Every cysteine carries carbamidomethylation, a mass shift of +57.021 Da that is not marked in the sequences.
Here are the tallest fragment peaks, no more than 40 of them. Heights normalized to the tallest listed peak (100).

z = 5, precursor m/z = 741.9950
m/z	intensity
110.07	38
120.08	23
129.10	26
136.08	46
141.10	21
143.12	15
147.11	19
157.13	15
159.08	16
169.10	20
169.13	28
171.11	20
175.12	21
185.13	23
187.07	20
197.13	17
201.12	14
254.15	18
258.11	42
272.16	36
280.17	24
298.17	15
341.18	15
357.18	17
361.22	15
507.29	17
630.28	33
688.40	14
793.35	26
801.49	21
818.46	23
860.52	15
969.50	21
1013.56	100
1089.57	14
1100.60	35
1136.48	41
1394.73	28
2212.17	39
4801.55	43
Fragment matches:
Imm-H: 110.07
y1-H2O: 129.10
y1: 147.11
a2: 159.08
b2: 187.07
int. GPV: 254.15
b3: 258.11
int. SAL: 272.16
int. GPVS: 341.18
b4: 357.18
y11: 1089.57
y14: 1394.73
y22: 2212.17
ID: ADAVAQSVEGPVSALVPASALQLHPHATVVVDEAAASK (prob. 60%)
Precursor neutral mass: 3704.939 Da

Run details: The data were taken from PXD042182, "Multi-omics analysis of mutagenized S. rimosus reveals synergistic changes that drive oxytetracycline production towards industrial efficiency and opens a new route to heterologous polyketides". organism=Streptomyces rimosus subsp. rimosus. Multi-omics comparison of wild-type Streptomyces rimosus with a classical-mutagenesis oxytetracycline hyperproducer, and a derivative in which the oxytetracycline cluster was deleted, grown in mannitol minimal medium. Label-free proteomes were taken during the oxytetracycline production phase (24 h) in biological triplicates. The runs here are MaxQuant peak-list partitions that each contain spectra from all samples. Recorded for this sample: material: cells. The peptides result from digestion with trypsin. What were the spectra measured on? Q Exactive HF. Where isotope peaks gave a fragment's charge, it was converted to its singly charged m/z.